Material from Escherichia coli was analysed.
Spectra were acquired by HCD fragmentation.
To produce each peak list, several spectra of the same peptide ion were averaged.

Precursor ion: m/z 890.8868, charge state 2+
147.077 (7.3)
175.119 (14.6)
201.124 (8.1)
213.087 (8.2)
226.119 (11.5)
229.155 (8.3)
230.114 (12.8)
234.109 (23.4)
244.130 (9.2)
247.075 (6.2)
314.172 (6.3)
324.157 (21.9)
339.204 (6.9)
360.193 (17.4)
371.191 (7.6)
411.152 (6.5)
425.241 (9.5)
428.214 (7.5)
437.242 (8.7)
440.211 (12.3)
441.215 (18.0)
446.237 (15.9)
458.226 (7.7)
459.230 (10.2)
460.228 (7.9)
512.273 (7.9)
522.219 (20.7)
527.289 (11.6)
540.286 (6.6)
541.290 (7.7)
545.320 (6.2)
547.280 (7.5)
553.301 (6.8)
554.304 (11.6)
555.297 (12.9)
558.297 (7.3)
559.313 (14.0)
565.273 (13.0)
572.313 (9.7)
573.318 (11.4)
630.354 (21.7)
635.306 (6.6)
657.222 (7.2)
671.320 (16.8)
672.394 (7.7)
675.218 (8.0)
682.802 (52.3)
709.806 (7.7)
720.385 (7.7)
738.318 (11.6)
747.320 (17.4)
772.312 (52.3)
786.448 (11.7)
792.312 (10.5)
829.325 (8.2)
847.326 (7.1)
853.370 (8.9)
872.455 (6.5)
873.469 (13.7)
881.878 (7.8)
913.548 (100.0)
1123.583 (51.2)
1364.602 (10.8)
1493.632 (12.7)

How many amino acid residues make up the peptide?
Residue count: 15.

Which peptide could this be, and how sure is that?
VGMPDC(gsh)SGVALGVDR, probability 99%

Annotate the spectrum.
ion	m/z
y6	630.35
y12++	747.32
y4	446.24
y1	175.12
y5	559.31
y9	873.47
y12	1493.63
y8	786.45
y12-H2O++	738.32
y9++	437.24
precursor-H2O++	881.88
y4-H2O	428.21